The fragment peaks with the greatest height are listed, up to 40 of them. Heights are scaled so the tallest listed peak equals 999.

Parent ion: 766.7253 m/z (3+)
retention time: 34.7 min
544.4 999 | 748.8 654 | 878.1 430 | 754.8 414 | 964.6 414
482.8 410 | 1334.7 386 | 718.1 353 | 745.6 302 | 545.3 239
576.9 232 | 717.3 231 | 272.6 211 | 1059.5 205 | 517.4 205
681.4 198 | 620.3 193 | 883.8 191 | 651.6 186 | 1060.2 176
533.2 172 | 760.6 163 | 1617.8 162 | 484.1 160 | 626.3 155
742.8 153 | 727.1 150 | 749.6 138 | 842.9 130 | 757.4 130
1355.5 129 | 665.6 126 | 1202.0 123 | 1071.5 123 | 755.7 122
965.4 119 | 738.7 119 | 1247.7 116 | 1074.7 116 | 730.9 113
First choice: [+229.1629]-ESSPSVQDSTSPGEHPAK[+229.1629]
Chance of being right: 0.90
Other contenders: nothing close
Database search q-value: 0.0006; Species: Homo sapiens
Marked peaks:
| m/z | ion |
|---|---|
| 272.6 | y3++ |
| 482.8 | y7++ |
| 533.2 | b3 |
| 544.4 | y3 |
| 545.3 | y3 isotope |
| 576.9 | y9++ |
| 620.3 | y10++ |
| 681.4 | y4 |
| 717.3 | b5 |
| 878.1 | b15++ |
| 883.8 | y15++ |
| 964.6 | y7 |
| 1059.5 | b8 |
| 1247.7 | b10 |
| 1334.7 | b11 |
| 1617.8 | b14 |

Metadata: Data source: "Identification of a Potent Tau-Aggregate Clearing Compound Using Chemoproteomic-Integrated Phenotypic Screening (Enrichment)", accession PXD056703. The sample analysed here came from Homo sapiens. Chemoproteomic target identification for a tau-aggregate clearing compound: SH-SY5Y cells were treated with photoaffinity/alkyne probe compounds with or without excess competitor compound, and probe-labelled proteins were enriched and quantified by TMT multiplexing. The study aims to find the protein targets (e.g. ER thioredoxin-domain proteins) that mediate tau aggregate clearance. Conditions of this sample: strain: SH-SY5Y; material: cell lysate; extract: streptavidin enrichment of probe-labelled proteins. The enzyme used for digestion was trypsin. Data were collected with CID fragmentation on Orbitrap Fusion Lumos. Fragments were measured at unit resolution, so match them within 0.5 m/z.